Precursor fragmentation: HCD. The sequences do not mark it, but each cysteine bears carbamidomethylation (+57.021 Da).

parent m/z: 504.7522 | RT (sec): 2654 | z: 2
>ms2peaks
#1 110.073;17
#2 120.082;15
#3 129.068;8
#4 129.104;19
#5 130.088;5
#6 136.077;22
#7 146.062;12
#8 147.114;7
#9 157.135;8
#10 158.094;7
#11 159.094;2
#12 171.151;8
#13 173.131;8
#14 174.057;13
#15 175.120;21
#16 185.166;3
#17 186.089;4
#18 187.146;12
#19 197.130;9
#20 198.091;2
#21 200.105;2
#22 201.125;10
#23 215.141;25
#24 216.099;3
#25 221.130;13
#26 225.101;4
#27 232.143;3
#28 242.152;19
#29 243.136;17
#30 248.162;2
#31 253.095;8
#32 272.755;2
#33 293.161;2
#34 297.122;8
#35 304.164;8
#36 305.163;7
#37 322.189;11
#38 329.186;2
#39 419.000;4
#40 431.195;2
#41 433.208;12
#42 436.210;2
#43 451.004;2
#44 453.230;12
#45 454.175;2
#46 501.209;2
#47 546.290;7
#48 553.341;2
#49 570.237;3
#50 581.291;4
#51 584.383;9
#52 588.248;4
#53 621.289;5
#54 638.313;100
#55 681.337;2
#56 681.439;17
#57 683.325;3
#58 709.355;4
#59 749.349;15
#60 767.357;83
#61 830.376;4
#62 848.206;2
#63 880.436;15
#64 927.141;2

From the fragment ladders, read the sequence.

With m/z 504.7522 and charge 2+, the precursor has a neutral mass of 1007.490 Da.

y ions read from the C-terminal end; the starting point is water plus a proton (19.018):
y1 175.120: +156.102 = R
y2 322.189: +147.069 = F
y3 453.230: +131.041 = M
y4 581.291: +128.061 = Q
y5 638.313: +57.022 = G
y6 767.357: +129.044 = E
y7 880.436: +113.079 = L/I
Subtracting the last y ion from MH+: 128.06 = a gap that fits Q, or A + G (order open)

b series, read from the N-terminus, starting from a proton (1.007):
b ion 129.068: +128.061 = a gap that fits Q, or A + G (order open)
b ion 242.152: +113.084 = L/I

Combined: [gap 128.061]LEGQMFR. These steps give only the mass of each gap. L is written for L/I.

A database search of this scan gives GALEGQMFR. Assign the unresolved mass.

GA weighs 128.059, for the gap of 128.061.
The whole peptide comes to 1007.486 Da, against 1007.490 measured.

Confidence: 99%
Peak annotations: 175.120 y1 +R | 322.189 y2 +F | 453.230 y3 +M | 581.291 y4 +Q | 638.313 y5 +G | 767.357 y6 +E | 880.436 y7 +L | 129.068 b2 +GA | 242.152 b3 +L | 158.094 y1-NH3 | 305.163 y2-NH3 | 621.289 y5-NH3 | 749.349 y6-H2O | 186.089 int(GQ) | 215.141 int(LE-CO) | 243.136 int(LE) | 120.082 imm F